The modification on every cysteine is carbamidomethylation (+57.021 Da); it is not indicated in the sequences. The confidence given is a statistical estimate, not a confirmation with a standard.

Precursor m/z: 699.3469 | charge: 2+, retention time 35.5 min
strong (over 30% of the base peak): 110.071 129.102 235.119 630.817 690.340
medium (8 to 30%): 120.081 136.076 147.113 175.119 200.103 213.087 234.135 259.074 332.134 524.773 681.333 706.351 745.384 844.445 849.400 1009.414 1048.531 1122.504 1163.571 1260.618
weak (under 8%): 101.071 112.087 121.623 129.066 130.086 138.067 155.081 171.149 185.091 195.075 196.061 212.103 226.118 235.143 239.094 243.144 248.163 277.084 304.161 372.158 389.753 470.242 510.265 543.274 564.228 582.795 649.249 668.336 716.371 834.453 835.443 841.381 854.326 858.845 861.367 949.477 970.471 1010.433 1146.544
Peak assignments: 175.12 is y1 +R; 706.35 is y6; 834.45 is y7 +K; 949.48 is y8 +D; 1048.53 is y9 +V; 524.77 is y9++; 1163.57 is y10 +D; 1260.62 is y11 +P; 630.82 is y11++; 235.12 is b2 +HP; 1122.50 is b10; 1146.54 is y10-NH3; 332.13 is b3-H2O; 690.34 is precursor-H2O++; 185.09 is int(PD-CO); 213.09 is int(PD); 110.07 is immonium H; 112.09 is immonium R-NH3
Best hit: HPDVDKMVEATR, confident
Mods: none; Chemical formula: C58H96N18O20S; Calculated mass: 1396.6769 Da; Error: +1.7 ppm; Stretches of unproven order: M7-A10

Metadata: For digestion, trypsin was used.